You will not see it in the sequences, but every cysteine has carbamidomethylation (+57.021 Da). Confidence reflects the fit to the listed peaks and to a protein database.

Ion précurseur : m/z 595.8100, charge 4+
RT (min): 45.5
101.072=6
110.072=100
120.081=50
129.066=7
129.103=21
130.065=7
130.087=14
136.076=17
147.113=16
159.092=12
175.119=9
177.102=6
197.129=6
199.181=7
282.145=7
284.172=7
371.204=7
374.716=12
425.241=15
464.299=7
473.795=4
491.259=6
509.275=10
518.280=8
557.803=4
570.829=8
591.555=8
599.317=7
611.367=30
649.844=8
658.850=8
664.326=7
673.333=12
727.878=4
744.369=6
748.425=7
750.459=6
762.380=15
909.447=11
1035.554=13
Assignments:
ion	m/z
y(1)	147.113
y(2)	284.172
y(3)	371.204
y(5)	599.317
y(6)	762.380
y(7)	909.447
y(11)++	673.333
b(4)	464.299
b(5)	611.367
b(6)	748.425
b(6)++	374.716
b(7)++	425.241
b(8)	1035.554
b(8)++	518.280
b(12)+++	491.259
y(1)-H2O	129.103
y(1)-NH3	130.087
y(3)-H2O++	177.102
y(6)-H2O	744.369
y(11)-H2O++	664.326
b(8)-H2O++	509.275
b(9)-H2O++	557.803
b(11)-H2O++	658.850
b(12)-NH3++	727.878
precursor-NH3++++	591.555
imm H	110.072
imm F	120.081
imm Y	136.076
imm W	159.092
Top hit: RPPLFHTWPTTHFYEVSHK - 99%
Chemical formula: C114H158N30O27
Monoisotopic mass: 2379.1913 Da
Explained intensity: 86%
Backbone bonds with an ion: 11 of 18
Organism: Homo sapiens

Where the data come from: The sample derives from Homo sapiens. Experimental condition: strain: HEK293; material: cells; fraction: 13. Enzymatic digestion was performed using trypsin. The experiment used HCD for fragmentation.